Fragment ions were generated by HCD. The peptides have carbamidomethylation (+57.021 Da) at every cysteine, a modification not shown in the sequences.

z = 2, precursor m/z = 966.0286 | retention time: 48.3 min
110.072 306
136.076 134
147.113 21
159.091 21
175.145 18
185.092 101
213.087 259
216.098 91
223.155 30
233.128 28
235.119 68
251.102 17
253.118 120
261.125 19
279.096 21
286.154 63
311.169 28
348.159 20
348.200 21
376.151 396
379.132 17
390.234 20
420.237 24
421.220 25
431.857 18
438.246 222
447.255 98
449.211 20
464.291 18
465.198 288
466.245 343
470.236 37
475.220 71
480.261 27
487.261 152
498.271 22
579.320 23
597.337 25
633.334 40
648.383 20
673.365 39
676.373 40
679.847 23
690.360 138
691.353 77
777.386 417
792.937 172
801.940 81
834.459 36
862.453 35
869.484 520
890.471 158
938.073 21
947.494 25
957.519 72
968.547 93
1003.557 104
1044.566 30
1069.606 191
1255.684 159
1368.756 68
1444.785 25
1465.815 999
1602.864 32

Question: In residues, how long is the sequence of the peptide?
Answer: A total of 18 residues.

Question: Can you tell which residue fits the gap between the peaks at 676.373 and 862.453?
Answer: The residue mass of tryptophan (W) is 186.079, which matches the gap of 186.080.

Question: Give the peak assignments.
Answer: 487.261 (y5), 673.365 (y7 +SV), 869.484 (y9 +PV), 968.547 (y10 +V), 1069.606 (y11 +T), 1255.684 (y12 +W), 1368.756 (y13 +L), 1465.815 (y14 +P), 1602.864 (y15 +H), 801.940 (y15++), 216.098 (b2 +NT), 466.245 (b4 +LH), 676.373 (b6 +PL), 862.453 (b7 +W), 1444.785 (b13), 470.236 (y5-NH3), 792.937 (y15-H2O++), 311.169 (b3-H2O), 449.211 (b4-NH3), 1044.566 (b9-H2O), 438.246 (a4), 648.383 (a6), 834.459 (a7), 957.519 (precursor-NH3++), 235.119 (int(HP)), 348.200 (int(LHP)), 498.271 (int(PLWT)), 597.337 (int(PLWTV)), 110.072 (imm(H)), 159.091 (imm(W))

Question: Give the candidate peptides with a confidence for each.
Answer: NTLHPLWTVPVSVPGGTR, probability 0.99

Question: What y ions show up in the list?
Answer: y5, y7, y9, y10, y11, y12, y13, y14 and y15.

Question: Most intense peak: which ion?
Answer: You are looking at y14 at m/z 1465.815, which corresponds to the last 14 residues (PLWTVPVSVPGGTR), charge 1+.

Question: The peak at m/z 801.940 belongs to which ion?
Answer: m/z 801.940 is labelled y15++, which refers to the last 15 residues (HPLWTVPVSVPGGTR), charge 2+.